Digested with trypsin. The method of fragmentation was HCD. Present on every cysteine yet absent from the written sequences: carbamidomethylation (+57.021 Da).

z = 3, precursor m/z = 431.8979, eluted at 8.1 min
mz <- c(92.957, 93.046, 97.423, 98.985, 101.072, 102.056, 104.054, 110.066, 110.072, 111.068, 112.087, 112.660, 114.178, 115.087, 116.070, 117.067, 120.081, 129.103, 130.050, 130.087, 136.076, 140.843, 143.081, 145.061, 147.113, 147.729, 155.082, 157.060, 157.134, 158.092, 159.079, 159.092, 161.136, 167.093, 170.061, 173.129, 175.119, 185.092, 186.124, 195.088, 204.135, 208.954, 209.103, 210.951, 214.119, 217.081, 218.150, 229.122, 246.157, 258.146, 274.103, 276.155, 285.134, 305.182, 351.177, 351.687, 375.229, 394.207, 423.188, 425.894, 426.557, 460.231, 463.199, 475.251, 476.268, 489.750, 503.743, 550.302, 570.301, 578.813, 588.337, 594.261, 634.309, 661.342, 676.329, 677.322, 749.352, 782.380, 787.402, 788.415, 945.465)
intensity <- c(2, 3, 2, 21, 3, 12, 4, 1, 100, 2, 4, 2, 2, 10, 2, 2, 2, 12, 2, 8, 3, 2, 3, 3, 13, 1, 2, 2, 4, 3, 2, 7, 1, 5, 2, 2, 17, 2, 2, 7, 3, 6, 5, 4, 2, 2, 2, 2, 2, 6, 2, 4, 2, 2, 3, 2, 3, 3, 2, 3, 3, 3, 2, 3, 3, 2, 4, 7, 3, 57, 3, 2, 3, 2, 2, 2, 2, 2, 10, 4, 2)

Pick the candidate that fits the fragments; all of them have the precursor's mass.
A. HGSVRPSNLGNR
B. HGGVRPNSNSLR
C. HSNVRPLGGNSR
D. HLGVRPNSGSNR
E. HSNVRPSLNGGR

(B)
Counting the matched b and y ions gives 4 for A, 10 for B, 2 for C, 2 for D and 2 for E.

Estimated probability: 99%
Peak annotations:
175.119,y1
375.229,y3
787.402,y7
394.207,y7(2+)
550.302,y10(2+)
578.813,y11(2+)
195.088,b2
351.177,b4
460.231,b9(2+)
503.743,b10(2+)
158.092,y1-NH3
570.301,y11-NH3(2+)
167.093,a2
425.894,prec-H2O(3+)
214.119,int. GGV
110.072,immonium H
112.087,immonium R-NH3